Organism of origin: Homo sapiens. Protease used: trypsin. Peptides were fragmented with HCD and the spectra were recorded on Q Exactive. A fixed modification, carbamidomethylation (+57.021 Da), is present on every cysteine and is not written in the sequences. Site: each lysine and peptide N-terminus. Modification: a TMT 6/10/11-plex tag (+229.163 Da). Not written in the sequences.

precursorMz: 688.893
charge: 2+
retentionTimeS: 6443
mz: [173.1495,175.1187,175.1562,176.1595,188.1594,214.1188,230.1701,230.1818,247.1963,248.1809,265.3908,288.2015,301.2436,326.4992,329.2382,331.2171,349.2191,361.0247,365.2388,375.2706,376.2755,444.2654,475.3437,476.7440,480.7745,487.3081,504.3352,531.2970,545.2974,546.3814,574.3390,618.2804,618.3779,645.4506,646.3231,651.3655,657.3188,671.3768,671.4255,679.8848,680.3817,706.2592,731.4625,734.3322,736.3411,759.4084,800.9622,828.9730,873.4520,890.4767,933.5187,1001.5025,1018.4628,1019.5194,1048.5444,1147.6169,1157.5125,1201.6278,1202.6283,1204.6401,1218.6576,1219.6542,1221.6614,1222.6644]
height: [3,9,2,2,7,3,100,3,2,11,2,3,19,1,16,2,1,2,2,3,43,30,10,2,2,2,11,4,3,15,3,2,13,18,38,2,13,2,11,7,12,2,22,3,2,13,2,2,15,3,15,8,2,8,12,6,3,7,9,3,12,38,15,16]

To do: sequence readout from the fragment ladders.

Since the precursor at m/z 688.893 has charge 2+, its neutral mass is 1375.771 Da.

y series | from C-terminus | start H2O + H+ (19.018):
y1 376.2755: +357.2577 = K(+229.16)
y2 504.3352: +128.0597 = Q
y3 618.3779: +114.0427 = N
y4 731.4625: +113.0846 = L/I
y6 933.5187: +202.0562 = a mass that would fit D + S
y7 1048.5444: +115.0257 = D
From the final y ion to the full peptide (MH+): 328.23 = V with the terminal +229.16

Starting from a proton (1.007), the b series reads from the N-terminus:
b1 329.2382: +328.2309 = V with the terminal +229.16
b2 444.2654: +115.0272 = D
b3 531.2970: +87.0316 = S
b4 646.3231: +115.0261 = D
b5 759.4084: +113.0853 = L/I
b6 873.4520: +114.0436 = N
b7 1001.5025: +128.0505 = Q
What is left from the last b ion to MH+ less water: 357.27 = K(+229.16)

The matched peptide reads VDSDLNQK and has a calculated mass of 1375.771 Da. The mass differences alone cannot distinguish L from I.

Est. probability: 0.99
Peak annotations:
- whole tag, 230.1701
- a1, 301.2436
- b1, 329.2382
- y1, 376.2755
- b2, 444.2654
- y2-NH3, 487.3081
- y2, 504.3352
- b3, 531.2970
- y3, 618.3779
- b4, 646.3231
- prec-H2O^2, 679.8848
- prec-NH3^2, 680.3817
- y4, 731.4625
- b5, 759.4084
- b6, 873.4520
- y6, 933.5187
- b7, 1001.5025
- y7, 1048.5444